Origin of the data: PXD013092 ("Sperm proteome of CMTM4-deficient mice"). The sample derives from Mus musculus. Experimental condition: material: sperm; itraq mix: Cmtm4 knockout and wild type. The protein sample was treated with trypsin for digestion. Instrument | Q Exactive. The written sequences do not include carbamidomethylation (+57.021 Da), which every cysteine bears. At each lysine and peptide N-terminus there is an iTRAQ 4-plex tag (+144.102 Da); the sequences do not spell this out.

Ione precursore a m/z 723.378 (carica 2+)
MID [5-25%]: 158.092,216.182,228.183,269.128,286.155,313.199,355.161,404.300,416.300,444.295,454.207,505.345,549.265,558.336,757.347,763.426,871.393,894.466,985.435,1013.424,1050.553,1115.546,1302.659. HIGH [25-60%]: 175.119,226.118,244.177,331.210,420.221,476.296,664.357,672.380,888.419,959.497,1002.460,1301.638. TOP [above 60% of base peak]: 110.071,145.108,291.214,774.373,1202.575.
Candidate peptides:
#1 VSINNPQETSGR [99%]
Calculated mass: 1444.7392 Da; Share of listed intensity explained: 61%; Bond coverage: 8 of 11; Protein match: Cation channel sperm-associated targeting subunit tau (C2cd6, A0A5F8MPU3); Residues: 11-22; Protein's organism: Mus musculus; Measured neutral mass: 1444.741 Da; Residues the ladder does not order: P6-Q7, T9-G11
Matched peaks: 175.119 = y1 | 420.221 = y4 | 549.265 = y5 | 774.373 = y7 | 888.419 = y8 | 1002.460 = y9 | 1115.546 = y10 | 1202.575 = y11 | 244.177 = b1 | 331.210 = b2 | 444.295 = b3 | 558.336 = b4 | 672.380 = b5 | 158.092 = y1-NH3 | 757.347 = y7-NH3 | 871.393 = y8-NH3 | 985.435 = y9-NH3 | 313.199 = b2-H2O | 216.182 = a1 | 416.300 = a3 | 226.118 = internal-PQ | 355.161 = internal-PQE | 454.207 = internal-NNPQ | 145.108 = whole tag